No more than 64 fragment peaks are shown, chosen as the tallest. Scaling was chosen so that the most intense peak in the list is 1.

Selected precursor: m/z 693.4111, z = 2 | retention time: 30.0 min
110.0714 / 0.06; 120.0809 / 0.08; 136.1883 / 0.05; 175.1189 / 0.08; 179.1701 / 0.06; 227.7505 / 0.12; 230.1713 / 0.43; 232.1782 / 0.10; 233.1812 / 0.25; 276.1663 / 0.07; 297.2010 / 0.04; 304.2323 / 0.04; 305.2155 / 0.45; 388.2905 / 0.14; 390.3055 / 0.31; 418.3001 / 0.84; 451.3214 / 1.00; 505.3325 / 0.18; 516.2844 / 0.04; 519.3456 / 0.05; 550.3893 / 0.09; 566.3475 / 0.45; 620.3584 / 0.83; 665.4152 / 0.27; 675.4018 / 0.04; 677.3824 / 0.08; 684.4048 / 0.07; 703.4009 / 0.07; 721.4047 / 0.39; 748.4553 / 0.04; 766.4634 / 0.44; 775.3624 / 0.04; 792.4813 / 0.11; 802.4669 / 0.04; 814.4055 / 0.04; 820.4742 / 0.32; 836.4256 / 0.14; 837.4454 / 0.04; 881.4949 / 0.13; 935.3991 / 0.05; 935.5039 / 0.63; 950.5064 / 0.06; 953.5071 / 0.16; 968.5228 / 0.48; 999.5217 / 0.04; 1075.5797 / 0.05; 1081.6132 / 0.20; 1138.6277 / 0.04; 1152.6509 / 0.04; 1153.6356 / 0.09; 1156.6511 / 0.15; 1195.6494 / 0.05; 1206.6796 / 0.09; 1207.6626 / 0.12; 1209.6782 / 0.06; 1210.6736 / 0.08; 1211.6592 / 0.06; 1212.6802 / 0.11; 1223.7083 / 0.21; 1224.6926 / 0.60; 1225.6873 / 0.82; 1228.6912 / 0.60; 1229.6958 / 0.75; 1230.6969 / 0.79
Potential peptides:
#1 [TMTpro]-LSDTVDK[TMTpro]: confident
Molecular formula: C48[13C]14H106N10[15N]4O20
Calculated mass: 1384.8059 Da
Mass error: +1.3 ppm
Intensity explained: 50%
Backbone bonds with an ion: 6 of 6
Taxon: Homo sapiens
Observed mass: 1384.808 Da
Residues the ladder does not order: none
Labelled peaks:
- tag ion, 305.2155
- a1+, 390.3055
- b1+, 418.3001
- y1+, 451.3214
- b2+, 505.3325
- y2+, 566.3475
- b3+, 620.3584
- y3+, 665.4152
- prec-H2O++, 684.4048
- b4-H2O+, 703.4009
- b4+, 721.4047
- y4-H2O+, 748.4553
- y4+, 766.4634
- a5+, 792.4813
- b5-H2O+, 802.4669
- b5+, 820.4742
- y5+, 881.4949
- b6+, 935.5039
- y6-H2O+, 950.5064
- y6+, 968.5228

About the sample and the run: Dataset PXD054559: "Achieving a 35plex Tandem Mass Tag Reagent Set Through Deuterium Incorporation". In terms of species, the sample is from Homo sapiens. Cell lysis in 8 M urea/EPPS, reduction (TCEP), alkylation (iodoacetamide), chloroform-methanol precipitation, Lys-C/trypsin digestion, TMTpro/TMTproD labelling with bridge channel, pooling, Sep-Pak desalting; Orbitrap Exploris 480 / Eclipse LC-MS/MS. Experimental condition: material: cells. The peptides come from proteins digested with trypsin. Tandem mass spectra were obtained by HCD.